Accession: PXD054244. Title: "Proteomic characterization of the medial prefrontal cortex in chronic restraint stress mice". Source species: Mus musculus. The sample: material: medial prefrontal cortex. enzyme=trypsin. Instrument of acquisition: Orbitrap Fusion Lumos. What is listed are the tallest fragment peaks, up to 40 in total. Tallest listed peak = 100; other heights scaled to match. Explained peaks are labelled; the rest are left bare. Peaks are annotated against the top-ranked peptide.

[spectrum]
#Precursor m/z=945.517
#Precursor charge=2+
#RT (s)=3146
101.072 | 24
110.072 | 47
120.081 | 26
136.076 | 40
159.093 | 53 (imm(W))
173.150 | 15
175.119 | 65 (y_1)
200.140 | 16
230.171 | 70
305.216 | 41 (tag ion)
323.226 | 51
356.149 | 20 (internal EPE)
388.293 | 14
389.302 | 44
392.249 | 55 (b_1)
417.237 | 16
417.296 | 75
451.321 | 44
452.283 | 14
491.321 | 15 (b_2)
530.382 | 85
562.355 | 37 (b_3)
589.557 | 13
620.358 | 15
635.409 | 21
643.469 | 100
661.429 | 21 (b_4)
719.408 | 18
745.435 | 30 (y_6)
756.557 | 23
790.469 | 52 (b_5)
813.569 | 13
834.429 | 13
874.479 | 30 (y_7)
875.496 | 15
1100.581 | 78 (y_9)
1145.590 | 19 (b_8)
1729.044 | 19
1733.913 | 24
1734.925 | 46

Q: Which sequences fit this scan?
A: (tmtpro)-SVAVEPEEWLSIAR
ID confidence: 90%

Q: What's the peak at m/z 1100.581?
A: m/z 1100.581, ion y_9, the last 9 residues (PEEWLSIAR), charge 1+.

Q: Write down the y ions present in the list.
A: y1, y6, y7 and y9.

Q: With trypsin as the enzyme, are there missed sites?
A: None present.